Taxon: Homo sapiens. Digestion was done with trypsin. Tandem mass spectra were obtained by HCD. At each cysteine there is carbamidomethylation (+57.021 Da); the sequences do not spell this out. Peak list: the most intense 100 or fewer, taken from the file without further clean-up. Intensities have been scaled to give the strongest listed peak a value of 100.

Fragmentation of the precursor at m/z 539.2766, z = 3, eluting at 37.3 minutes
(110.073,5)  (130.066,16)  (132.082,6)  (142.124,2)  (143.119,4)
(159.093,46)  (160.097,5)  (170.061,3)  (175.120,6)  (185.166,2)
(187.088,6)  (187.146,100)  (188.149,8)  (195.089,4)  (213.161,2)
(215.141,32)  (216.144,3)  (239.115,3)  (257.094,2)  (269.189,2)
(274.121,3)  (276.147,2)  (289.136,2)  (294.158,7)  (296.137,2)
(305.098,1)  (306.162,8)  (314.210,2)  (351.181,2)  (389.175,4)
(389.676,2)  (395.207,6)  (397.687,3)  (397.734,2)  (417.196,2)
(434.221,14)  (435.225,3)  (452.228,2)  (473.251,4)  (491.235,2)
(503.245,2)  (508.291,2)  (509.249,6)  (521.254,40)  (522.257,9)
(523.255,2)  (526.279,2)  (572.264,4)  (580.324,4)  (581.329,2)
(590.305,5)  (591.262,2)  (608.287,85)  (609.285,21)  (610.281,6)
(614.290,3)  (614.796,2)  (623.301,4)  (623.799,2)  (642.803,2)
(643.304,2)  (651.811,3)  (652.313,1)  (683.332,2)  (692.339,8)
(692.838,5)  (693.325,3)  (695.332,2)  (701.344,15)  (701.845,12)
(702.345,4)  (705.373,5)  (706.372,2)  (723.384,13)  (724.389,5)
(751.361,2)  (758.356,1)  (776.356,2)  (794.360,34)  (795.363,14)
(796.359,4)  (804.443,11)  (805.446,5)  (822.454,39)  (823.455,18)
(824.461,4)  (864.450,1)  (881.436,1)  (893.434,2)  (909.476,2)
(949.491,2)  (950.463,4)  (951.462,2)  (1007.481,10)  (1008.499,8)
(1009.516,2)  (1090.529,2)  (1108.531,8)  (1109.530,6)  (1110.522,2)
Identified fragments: 187.146 -> a_2+, 608.287 -> y_5+, 159.093 -> Imm-W, 521.254 -> y_4+, 822.454 -> b_9+, 794.360 -> y_6+, 215.141 -> b_2+, 609.285 -> y_5+ 13C, 823.455 -> b_9+ 13C, 701.344 -> y_13++, 795.363 -> y_6+ 13C, 434.221 -> y_3+, 723.384 -> b_8+, 701.845 -> y_13++ 13C, 804.443 -> b_9-H2O+, 1007.481 -> y_9+, 522.257 -> y_4+ 13C, 306.162 -> y_2+, 188.149 -> a_2+ 13C, 1108.531 -> y_10+, 692.339 -> y_13-H2O++, 294.158 -> VGH internal, 395.207 -> VGHT internal, 175.120 -> y_1+, 1109.530 -> y_10+ 13C, 724.389 -> b_8+ 13C, 692.838 -> y_13-H2O++ 13C, 705.373 -> b_8-H2O+, 805.446 -> b_9-H2O+ 13C, 110.073 -> Imm-H, 160.097 -> Imm-W 13C, 702.345 -> y_13++ 13C2, 195.089 -> GH internal, 389.175 -> y_6-NH3++, 824.461 -> b_9+ 13C2, 950.463 -> y_8+, 623.301 -> y_11++, 614.290 -> y_11-H2O++, 274.121 -> WS internal, 435.225 -> y_3+ 13C, 216.144 -> b_2+ 13C, 397.687 -> y_6++, 651.811 -> y_12++, 239.115 -> HT internal, 614.796 -> y_11-H2O++ 13C, 213.161 -> LV internal, 508.291 -> b_5+, 893.434 -> y_7+, 623.799 -> y_11++ 13C, 185.166 -> LV-CO internal, 591.262 -> y_5-NH3+, 776.356 -> y_6-H2O+, 417.196 -> y_3-NH3+, 706.372 -> b_8-H2O+ 13C, 951.462 -> y_8+ 13C, 314.210 -> b_3+, 389.676 -> y_6-NH3++ 13C, 503.245 -> y_4-H2O+, 642.803 -> y_12-H2O++, 643.304 -> y_12-H2O++ 13C, 289.136 -> y_2-NH3+, 296.137 -> y_5-NH3++, 652.313 -> y_12++ 13C
Matches:
* TLVGHTGGVWSSQMR - very high, 99%
Calculated monoisotopic mass: 1614.7937 Da | Precursor error: +8.8 ppm | Intensity explained: 85% | Protein's organism: Homo sapiens | Neutral mass: 1614.808 Da | Order taken from the database: T1-L2